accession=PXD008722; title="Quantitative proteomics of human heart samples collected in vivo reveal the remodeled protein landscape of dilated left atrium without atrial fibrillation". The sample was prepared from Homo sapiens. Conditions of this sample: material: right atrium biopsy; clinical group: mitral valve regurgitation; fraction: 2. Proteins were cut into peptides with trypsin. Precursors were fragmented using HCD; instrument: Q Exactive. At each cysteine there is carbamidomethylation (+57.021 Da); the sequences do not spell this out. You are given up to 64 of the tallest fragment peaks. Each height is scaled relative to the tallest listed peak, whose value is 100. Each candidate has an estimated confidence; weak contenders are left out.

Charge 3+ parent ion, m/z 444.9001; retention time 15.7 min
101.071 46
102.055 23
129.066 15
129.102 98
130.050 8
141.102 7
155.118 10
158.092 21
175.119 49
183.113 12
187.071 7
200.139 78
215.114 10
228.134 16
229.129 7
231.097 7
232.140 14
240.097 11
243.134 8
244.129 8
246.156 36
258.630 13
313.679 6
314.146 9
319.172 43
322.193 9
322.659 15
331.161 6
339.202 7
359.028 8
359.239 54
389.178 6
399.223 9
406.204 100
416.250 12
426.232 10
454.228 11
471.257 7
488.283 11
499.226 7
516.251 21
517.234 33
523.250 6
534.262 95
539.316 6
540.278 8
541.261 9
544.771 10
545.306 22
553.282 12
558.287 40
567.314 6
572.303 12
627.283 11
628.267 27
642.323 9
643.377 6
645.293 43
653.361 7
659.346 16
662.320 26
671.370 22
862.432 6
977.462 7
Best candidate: NIKDSLQQSSGR
Conf.: almost certain, 99%
PTMs: none
Molecular formula: C53H93N19O21
Theoretical neutral mass: 1331.6793 Da
Error: -0.7 ppm
Backbone bonds with an ion: 10 of 11
Organism: Homo sapiens
Neutral mass: 1331.678 Da
What each peak is: Imm-Q at 101.071; y1-NH3 at 158.092; y1 at 175.119; a2 at 200.139; y2-NH3 at 215.114; b2 at 228.134; y2 at 232.140; int. KD at 244.129; y5-H2O^2+ at 258.630; y3 at 319.172; y6-H2O^2+ at 322.659; int. KDS at 331.161; b3-NH3 at 339.202; y4-NH3 at 389.178; y4 at 406.204; b4-NH3 at 454.228; b4 at 471.257; y5-H2O at 516.251; y5-NH3 at 517.234; y5 at 534.262; b5-H2O at 540.278; b5-NH3 at 541.261; y10-NH3^2+ at 544.771; y10^2+ at 553.282; b5 at 558.287; a6 at 643.377; y6-NH3 at 645.293; b6-H2O at 653.361; y6 at 662.320; b6 at 671.370; y8 at 862.432; y9 at 977.462